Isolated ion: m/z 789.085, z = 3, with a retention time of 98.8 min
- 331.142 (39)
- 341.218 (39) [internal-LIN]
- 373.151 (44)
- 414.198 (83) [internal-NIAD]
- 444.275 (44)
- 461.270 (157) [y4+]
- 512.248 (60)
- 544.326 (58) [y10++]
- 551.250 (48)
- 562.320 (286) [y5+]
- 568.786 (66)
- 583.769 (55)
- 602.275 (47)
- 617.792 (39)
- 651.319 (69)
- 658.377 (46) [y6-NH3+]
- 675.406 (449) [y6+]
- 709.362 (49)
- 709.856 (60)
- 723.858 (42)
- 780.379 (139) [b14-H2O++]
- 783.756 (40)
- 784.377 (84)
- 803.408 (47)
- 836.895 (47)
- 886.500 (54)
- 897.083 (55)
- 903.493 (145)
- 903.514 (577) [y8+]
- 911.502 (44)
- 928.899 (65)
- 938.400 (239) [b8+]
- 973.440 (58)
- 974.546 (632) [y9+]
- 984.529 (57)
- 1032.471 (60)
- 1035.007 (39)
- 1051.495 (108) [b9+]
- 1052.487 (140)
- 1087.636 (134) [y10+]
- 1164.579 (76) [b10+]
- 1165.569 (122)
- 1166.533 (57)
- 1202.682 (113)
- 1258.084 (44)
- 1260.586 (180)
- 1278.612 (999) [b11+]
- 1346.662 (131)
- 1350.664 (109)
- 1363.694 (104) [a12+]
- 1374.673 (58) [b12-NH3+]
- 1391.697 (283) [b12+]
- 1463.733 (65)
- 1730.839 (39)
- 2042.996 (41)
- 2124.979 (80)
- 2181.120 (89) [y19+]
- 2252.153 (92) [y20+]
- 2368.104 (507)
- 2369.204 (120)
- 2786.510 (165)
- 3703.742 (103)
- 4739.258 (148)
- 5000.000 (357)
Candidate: LADDWHAELINIADLITSNIK
Chance of being right: 99%
Formula: C106H169N27O34; Matched intensity: 54%; Bond coverage: 11 of 20; Observed mass: 2364.233 Da

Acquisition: Source organism: Adineta vaga. Sample details: material: whole animal soluble protein extract. The proteins were cleaved with trypsin. Run on timsTOF Pro.